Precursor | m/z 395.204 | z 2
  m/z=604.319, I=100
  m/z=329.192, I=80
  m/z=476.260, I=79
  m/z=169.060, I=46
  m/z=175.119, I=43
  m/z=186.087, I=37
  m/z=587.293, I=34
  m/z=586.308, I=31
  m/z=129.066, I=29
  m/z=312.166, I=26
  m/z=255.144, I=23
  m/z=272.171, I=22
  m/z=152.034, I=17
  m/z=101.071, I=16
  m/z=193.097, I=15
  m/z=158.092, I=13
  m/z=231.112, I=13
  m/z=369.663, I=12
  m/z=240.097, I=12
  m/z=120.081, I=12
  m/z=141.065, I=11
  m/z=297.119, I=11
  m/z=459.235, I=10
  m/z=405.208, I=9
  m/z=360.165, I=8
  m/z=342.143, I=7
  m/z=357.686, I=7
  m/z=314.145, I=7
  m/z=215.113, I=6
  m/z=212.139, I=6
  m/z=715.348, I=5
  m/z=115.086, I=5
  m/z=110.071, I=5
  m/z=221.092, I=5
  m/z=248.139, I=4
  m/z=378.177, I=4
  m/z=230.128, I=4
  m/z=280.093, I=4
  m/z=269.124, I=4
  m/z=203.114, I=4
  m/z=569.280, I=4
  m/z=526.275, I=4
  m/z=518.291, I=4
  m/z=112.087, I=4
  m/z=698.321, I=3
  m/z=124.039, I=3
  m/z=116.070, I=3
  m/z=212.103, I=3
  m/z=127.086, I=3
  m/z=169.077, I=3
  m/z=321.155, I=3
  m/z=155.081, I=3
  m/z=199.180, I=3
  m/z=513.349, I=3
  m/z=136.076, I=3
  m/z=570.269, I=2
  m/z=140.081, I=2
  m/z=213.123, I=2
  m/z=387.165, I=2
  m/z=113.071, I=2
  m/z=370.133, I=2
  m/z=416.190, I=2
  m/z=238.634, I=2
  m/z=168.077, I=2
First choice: GQQFGPR
Reliability: 0.95
Molecular formula: C34H52N12O10 | Theoretical neutral mass: 788.3929 Da | Bond coverage: 5 of 6 | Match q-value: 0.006 | Order not fixed by the main ion series: G1-Q2
Assignments: immonium Q = 101.071, immonium R-NH3 = 112.087, immonium F = 120.081, int GP-CO = 127.086, int GP = 155.081, a2 = 158.092, b2-H2O = 168.077, b2-NH3 = 169.060, y1 = 175.119, b2 = 186.087, y4++ = 238.634, y2-NH3 = 255.144, y2 = 272.171, b3-NH3 = 297.119, y3-NH3 = 312.166, b3 = 314.145, y3 = 329.192, y4-NH3 = 459.235, y4 = 476.260, y5-NH3 = 587.293, y5 = 604.319, y6-NH3 = 715.348

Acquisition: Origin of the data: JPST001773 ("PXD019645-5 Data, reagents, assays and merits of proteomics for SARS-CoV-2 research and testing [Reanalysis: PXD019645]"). Deep-scale proteomes of cell line models used in SARS-CoV-2 research (Calu-3, Caco-2, ACE2-transfected A549, Vero E6) and proteome changes upon viral infection of Vero E6 cells, reanalysed here. Digestion protease: trypsin. MS used: Orbitrap Fusion Lumos.